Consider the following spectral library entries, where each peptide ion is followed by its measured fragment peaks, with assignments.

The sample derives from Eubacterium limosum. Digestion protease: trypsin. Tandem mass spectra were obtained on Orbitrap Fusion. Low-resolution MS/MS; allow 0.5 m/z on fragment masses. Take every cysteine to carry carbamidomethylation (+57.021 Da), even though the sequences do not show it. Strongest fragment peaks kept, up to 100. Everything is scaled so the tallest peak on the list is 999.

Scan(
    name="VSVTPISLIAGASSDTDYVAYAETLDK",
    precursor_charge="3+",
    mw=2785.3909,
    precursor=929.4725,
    ions=[
    (387.2, 85, "b4"),
    (476.3, 169, "y4"),
    (555.3, 58),
    (605.4, 227, "y5"),
    (606.3, 76, "y5+i"),
    (633.3, 51, "b14-H2O^2"),
    (676.3, 379, "y6"),
    (677.4, 103, "y6+i"),
    (750.5, 78, "b16^2"),
    (768.5, 97),
    (779.4, 58, "b8-H2O"),
    (787.5, 64),
    (795.6, 55),
    (796.2, 87, "y14^2"),
    (797.3, 76),
    (798.4, 50),
    (821.3, 59, "y7-H2O"),
    (822.2, 52),
    (839.4, 999, "y7 or y15^2"),
    (840.3, 338),
    (841.2, 67),
    (842.6, 66),
    (864.2, 69),
    (874.9, 80, "y16^2"),
    (877.4, 67),
    (886.1, 233),
    (889.6, 196, "b18^2"),
    (892.4, 187, "b9-H2O or y8-H2O"),
    (893.5, 112),
    (894.5, 81),
    (896.5, 108),
    (897.3, 94),
    (899.2, 104),
    (903.4, 483, "y17^2"),
    (904.0, 679),
    (910.4, 689, "y8"),
    (911.4, 321, "y8+i"),
    (912.3, 168),
    (917.4, 149),
    (921.2, 62),
    (939.1, 206, "y18^2 or b19^2"),
    (963.6, 178, "b10-H2O"),
    (964.6, 61, "b10-H2O+i"),
    (965.7, 84, "b20-H2O^2"),
    (967.4, 71),
    (968.4, 51),
    (974.6, 327, "b20^2"),
    (975.4, 130),
    (981.5, 255, "b10"),
    (982.5, 83, "b10+i"),
    (992.6, 64),
    (993.5, 59),
    (995.7, 178, "y19^2"),
    (996.4, 84),
    (1009.5, 163, "y9"),
    (1010.4, 163),
    (1011.5, 90),
    (1038.3, 90),
    (1042.2, 75),
    (1056.2, 242, "b21^2"),
    (1057.0, 75),
    (1070.0, 97),
    (1073.5, 59),
    (1083.7, 60),
    (1091.6, 445, "b22^2"),
    (1092.6, 288),
    (1093.6, 56),
    (1094.6, 68),
    (1095.9, 70),
    (1109.5, 269, "b12"),
    (1110.6, 152, "b12+i"),
    (1111.7, 54),
    (1132.1, 549),
    (1132.8, 100),
    (1156.8, 54),
    (1173.7, 94),
    (1178.6, 51, "b13-H2O"),
    (1181.2, 424),
    (1183.4, 59),
    (1191.7, 140, "y23-H2O^2"),
    (1192.6, 186),
    (1196.6, 90, "b13"),
    (1197.5, 119, "b24-H2O^2"),
    (1198.6, 59),
    (1200.7, 279, "y23^2"),
    (1201.6, 120),
    (1202.3, 86),
    (1203.4, 57),
    (1204.6, 88),
    (1207.5, 56),
    (1242.2, 85, "y24-H2O^2"),
    (1243.1, 64),
    (1251.4, 61, "y24^2"),
    (1254.0, 177),
    (1254.7, 271),
    (1255.7, 100),
    (1263.6, 56),
    (1292.4, 54),
    (1614.6, 59, "b17"),
    (1677.5, 56)
]
)
Estimated probability: 0.99